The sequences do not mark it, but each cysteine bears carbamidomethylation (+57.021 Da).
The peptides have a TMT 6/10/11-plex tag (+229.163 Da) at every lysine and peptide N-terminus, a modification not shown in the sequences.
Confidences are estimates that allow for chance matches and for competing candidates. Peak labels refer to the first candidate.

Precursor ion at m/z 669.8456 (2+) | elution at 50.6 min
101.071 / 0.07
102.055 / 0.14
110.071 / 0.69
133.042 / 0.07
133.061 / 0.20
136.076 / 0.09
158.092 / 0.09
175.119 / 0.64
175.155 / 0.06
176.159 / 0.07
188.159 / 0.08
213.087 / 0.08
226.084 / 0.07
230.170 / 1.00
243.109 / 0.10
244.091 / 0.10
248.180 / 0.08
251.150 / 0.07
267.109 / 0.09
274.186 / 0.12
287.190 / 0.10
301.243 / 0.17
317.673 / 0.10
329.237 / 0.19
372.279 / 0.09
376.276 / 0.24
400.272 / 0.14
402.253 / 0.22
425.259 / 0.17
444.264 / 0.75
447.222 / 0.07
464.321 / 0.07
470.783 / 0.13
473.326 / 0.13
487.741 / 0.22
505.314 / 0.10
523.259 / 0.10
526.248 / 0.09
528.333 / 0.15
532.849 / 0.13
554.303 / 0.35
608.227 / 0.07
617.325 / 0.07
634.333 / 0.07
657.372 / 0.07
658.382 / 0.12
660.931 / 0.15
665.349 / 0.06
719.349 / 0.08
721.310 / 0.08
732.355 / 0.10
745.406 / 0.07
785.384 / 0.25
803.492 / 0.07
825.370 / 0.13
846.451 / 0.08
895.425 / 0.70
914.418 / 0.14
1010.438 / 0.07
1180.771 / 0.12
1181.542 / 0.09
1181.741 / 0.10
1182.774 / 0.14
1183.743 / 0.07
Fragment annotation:
175.12	y1
425.26	y3
554.30	y4
895.43	y7
1010.44	y8
329.24	b1
444.26	b2
785.38	b5
914.42	b6
526.25	b7²⁺
158.09	y1-NH3
301.24	a1
213.09	int. DP
251.15	int. HL
267.11	int. EH
608.23	int. PEDEH
721.31	int. PEDEHL
102.06	Imm-E
110.07	Imm-H
230.17	tag ion
Putative peptide: VDPEDEHLR
Match probability: 99%
Alternative assignments: none
Molecular formula: C54[13C]4H92N15[15N]O20
Calculated monoisotopic mass: 1337.6778 Da
Share of listed intensity explained: 55%
Bonds covered: 6 of 8
Precursor neutral mass: 1337.677 Da
Stretches of unproven order: P3-D5

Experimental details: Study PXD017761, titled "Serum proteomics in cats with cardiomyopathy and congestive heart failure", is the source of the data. Origin (species): Felis catus. Experimental condition: material: serum. Digestion was done with trypsin. The instrument used was Q Exactive.